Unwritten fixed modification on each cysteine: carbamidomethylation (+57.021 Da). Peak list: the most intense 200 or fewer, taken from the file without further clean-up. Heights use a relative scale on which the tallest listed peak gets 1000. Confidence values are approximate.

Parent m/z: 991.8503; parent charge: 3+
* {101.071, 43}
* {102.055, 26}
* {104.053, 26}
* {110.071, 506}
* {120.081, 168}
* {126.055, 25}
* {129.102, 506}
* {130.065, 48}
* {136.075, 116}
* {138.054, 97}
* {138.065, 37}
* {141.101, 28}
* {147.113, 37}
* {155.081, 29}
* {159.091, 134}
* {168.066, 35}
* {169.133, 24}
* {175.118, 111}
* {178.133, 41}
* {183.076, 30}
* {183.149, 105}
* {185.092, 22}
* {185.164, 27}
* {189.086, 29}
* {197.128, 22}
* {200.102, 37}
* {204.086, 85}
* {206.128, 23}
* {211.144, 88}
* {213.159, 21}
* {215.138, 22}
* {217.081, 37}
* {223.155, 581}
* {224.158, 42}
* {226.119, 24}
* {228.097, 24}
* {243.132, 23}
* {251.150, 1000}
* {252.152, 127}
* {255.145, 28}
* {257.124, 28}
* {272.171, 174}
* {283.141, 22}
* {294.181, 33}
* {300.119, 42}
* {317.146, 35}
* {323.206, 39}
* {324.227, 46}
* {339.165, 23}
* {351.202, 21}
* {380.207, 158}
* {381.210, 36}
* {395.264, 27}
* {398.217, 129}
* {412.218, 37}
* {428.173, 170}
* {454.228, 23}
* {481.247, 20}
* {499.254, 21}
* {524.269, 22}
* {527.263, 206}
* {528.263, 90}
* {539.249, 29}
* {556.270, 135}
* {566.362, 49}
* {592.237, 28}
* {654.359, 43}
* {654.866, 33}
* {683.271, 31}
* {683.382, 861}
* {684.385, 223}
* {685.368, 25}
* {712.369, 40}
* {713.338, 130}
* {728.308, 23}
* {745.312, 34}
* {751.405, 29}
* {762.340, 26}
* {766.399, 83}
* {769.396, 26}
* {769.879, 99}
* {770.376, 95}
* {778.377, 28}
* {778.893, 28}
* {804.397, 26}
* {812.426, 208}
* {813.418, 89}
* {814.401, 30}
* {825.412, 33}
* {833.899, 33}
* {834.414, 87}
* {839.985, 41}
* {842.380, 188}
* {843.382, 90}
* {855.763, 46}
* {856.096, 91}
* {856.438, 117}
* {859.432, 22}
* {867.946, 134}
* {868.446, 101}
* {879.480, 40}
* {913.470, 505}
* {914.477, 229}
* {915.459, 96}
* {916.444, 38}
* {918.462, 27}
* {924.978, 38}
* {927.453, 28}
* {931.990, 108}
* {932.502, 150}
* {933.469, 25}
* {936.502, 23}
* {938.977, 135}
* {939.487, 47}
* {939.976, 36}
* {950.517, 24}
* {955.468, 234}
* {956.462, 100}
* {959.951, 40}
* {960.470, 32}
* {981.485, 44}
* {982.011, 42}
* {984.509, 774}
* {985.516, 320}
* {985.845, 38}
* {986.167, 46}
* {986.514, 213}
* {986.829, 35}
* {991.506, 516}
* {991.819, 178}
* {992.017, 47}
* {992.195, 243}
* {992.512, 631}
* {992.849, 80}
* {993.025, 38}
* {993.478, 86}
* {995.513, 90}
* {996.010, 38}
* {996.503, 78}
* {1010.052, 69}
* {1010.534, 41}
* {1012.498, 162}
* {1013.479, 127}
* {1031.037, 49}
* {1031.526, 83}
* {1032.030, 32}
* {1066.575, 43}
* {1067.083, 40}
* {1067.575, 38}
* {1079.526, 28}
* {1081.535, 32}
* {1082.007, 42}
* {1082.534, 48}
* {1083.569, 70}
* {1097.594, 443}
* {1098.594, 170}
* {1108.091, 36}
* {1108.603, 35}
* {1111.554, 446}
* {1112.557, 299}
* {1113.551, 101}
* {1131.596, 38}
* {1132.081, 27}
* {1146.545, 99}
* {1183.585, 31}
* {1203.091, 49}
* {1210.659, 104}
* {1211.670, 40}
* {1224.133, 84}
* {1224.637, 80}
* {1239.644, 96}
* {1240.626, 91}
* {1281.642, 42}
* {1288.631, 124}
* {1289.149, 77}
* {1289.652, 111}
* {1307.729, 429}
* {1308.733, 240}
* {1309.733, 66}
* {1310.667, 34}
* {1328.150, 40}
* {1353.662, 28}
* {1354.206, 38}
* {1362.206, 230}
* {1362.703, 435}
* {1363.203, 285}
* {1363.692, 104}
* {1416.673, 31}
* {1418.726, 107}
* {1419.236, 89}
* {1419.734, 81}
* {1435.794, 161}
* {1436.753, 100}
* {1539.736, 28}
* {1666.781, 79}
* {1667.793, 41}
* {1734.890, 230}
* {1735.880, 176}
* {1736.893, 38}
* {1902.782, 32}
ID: HLFEWELGVKPSDQPLLATEPSLNPR 99%
Modified residues: none | Calculated monoisotopic mass: 2972.5396 Da | Intensity explained: 67% | Protein match: Actin-related protein T2 (ACTRT2, Q8TDY3) | Residues: 92-117 | Stretches of unproven order: P11-S12, P21-N24
Marked peaks: y1 at 175.118; y2 at 272.171; y6 at 683.382; y7 at 812.426; y8 at 913.470; y9 at 984.509; y10 at 1097.594; y11 at 1210.659; y12 at 1307.729; y12^2 at 654.359; y13 at 1435.794; y16 at 1734.890; y16^2 at 867.946; y17^2 at 931.990; y19^2 at 1010.052; y20^2 at 1066.575; y22^2 at 1224.133; y24^2 at 1362.206; y25^2 at 1418.726; b2 at 251.150; b3 at 398.217; b4 at 527.263; b5 at 713.338; b6 at 842.380; b7 at 955.468; b8 at 1012.498; b9 at 1111.554; b9^2 at 556.270; b10 at 1239.644; b12^2 at 712.369; b13^2 at 769.879; b14^2 at 833.899; b16^2 at 938.977; b17^2 at 995.513; b18^2 at 1031.037; y2-NH3 at 255.145; y16-NH3^2 at 859.432; y24-NH3^2 at 1353.662; b3-H2O at 380.207; b14-NH3^2 at 825.412; a2 at 223.155; precursor-NH3^3 at 986.167; int. PL-CO at 183.149; int. PS at 185.092; int. PL at 211.144; int. EL-CO at 215.138; int. QP at 226.119; int. EL at 243.132; int. PSD at 300.119; int. PLL at 324.227; int. PLLA at 395.264; int. PSLN at 412.218; int. PSDQ at 428.173; int. DQPL at 454.228; int. FEWE at 592.237; imm(Q) at 101.071; imm(E) at 102.055; imm(H) at 110.071; imm(F) at 120.081; imm(W) at 159.091; a2 isotope at 224.158; b2 isotope at 252.152; b3-H2O isotope at 381.210; b4 isotope at 528.263; y12^2 isotope at 654.866; y6 isotope at 684.385; b13^2 isotope at 770.376; b6 isotope at 843.382; y16^2 isotope at 868.446; y8 isotope at 914.477; b16^2 isotope at 939.487; y9 isotope at 985.516; y9 2nd isotope at 986.514; b17^2 isotope at 996.010; b17^2 2nd isotope at 996.503; y20^2 isotope at 1067.083; y10 isotope at 1098.594; b9 isotope at 1112.557; b9 2nd isotope at 1113.551; y11 isotope at 1211.670; y22^2 isotope at 1224.637; y12 isotope at 1308.733; y12 2nd isotope at 1309.733; y24^2 isotope at 1362.703; y24^2 2nd isotope at 1363.203; y25^2 isotope at 1419.236; y25^2 2nd isotope at 1419.734; y16 isotope at 1735.880; y16 2nd isotope at 1736.893

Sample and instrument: The material is from Homo sapiens. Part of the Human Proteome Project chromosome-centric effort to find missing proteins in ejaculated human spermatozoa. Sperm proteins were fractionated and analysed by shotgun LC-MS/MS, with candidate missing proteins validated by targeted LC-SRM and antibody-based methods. Sample conditions: material: ejaculated spermatozoa. Peptides were generated by digestion with trypsin. The experiment used HCD for fragmentation.